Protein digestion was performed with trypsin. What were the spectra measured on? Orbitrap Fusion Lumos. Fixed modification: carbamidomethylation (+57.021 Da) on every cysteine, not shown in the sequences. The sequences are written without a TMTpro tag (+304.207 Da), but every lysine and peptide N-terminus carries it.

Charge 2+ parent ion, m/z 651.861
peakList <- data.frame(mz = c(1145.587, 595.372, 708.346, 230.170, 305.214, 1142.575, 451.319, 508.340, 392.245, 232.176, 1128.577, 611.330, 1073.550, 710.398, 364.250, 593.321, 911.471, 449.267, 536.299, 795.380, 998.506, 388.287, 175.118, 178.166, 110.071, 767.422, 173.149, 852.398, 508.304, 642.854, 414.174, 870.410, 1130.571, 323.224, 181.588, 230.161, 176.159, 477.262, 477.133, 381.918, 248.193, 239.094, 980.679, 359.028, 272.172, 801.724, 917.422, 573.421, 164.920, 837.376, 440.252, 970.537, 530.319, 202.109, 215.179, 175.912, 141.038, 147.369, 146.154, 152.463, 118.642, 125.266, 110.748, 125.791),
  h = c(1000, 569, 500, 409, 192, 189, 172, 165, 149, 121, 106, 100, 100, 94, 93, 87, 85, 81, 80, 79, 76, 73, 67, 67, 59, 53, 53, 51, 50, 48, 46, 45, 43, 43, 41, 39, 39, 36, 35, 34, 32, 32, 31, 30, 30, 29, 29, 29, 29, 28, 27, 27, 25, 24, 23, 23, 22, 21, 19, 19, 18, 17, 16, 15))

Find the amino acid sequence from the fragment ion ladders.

Neutral mass 1301.707 Da (precursor m/z 651.861, 2+).

From a start of water plus a proton (19.018), the y ions read from the C-terminal end:
y1 451.319: +432.301 = K(+304.21)
y2 508.340: +57.021 = G
y3 595.372: +87.032 = S
y4 710.398: +115.026 = maybe D
y5 767.422: +57.024 = G
y7 911.471: +144.049 = a gap that fits G + S (order open)
Whole peptide (MH+) minus the last y ion: 391.24 = S with the terminal +304.21

The b series goes from the N-terminus, and its starting value is a proton (1.007):
b1 392.245: +391.238 = S with the terminal +304.21
b2 449.267: +57.022 = G
b3 536.299: +87.032 = S
b4 593.321: +57.022 = G
b5 708.346: +115.025 = maybe D
b6 795.380: +87.034 = S
b7 852.398: +57.018 = G
What remains between the final b ion and the whole peptide (MH+, less water)? 432.31 = K(+304.21)

Putting the steps together: SGSG(115.025 Da)SGK. This is not a full sequence.

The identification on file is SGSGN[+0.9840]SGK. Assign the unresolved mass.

115.025: N[+0.9840], 115.027 by calculation
The whole peptide comes to 1301.707 Da, against 1301.707 measured.

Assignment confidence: confident
What each peak is:
y1 451.32
y2 508.34
y3 595.37
y4 710.40
y5 767.42
y7 911.47
b1 392.25
b2 449.27
b3 536.30
b4 593.32
b5 708.35
b6 795.38
b7 852.40
a1 364.25
a3 508.30
precursor-H2O++ 642.85
tag ion 305.21